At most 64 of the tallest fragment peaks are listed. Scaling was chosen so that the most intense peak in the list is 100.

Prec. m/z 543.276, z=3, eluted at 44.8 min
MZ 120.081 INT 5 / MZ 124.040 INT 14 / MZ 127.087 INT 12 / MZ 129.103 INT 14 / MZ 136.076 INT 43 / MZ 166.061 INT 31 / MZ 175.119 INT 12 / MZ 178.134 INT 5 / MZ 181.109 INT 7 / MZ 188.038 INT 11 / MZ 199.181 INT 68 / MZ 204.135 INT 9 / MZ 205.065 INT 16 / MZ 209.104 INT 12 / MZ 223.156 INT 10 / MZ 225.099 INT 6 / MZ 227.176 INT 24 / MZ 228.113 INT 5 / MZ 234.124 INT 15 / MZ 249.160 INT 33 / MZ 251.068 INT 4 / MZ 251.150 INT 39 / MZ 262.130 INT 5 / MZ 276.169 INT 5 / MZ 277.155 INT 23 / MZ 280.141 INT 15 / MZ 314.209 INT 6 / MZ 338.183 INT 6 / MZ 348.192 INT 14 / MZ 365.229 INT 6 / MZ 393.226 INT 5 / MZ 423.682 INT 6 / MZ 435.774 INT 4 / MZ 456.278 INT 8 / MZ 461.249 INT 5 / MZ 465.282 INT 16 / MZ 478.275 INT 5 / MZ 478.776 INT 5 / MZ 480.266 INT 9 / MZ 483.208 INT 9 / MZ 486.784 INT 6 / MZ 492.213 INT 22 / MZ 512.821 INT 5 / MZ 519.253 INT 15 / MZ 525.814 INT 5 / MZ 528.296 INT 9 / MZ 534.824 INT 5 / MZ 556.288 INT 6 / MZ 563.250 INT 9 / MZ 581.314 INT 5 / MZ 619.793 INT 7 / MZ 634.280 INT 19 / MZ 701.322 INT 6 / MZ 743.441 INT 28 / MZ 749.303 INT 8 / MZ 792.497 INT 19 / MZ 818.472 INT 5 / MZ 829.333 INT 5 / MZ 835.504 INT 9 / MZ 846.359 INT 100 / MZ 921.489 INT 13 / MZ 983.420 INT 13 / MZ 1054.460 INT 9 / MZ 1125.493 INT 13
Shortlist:
- ILYIAAHPDDENTR - almost certain
PTMs: none | Elemental formula: C71H110N20O24 | Matched intensity: 56% | Backbone bonds with an ion: 11 of 13 | Protein match: N-acetylglucosaminyl deacetylase, LmbE family (GCM10007049_28120, A0A918Q422) | Measured neutral mass: 1626.806 Da | Stretches of unproven order: E11-N12
Fragment ions: 136.076 is imm Y, 175.119 is y(1), 181.109 is internal AH-CO, 199.181 is a(2), 209.104 is internal AH, 227.176 is b(2), 249.160 is internal LY-CO, 276.169 is y(2), 277.155 is internal LY, 280.141 is internal AAH, 348.192 is internal YIA, 393.226 is internal IAAH, 423.682 is y(7)^2, 483.208 is y(8)-H2O^2, 492.213 is y(8)^2, 519.253 is y(4), 563.250 is y(10)^2, 619.793 is y(11)^2, 634.280 is y(5), 701.322 is y(12)^2, 749.303 is y(6), 829.333 is y(7)-NH3, 846.359 is y(7), 983.420 is y(8), 1054.460 is y(9), 1125.493 is y(10)

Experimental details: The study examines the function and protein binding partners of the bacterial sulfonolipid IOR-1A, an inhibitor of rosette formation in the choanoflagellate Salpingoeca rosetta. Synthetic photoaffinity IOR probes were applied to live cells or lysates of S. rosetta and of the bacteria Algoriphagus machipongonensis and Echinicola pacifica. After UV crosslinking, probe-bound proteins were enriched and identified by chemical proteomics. Enzyme: trypsin.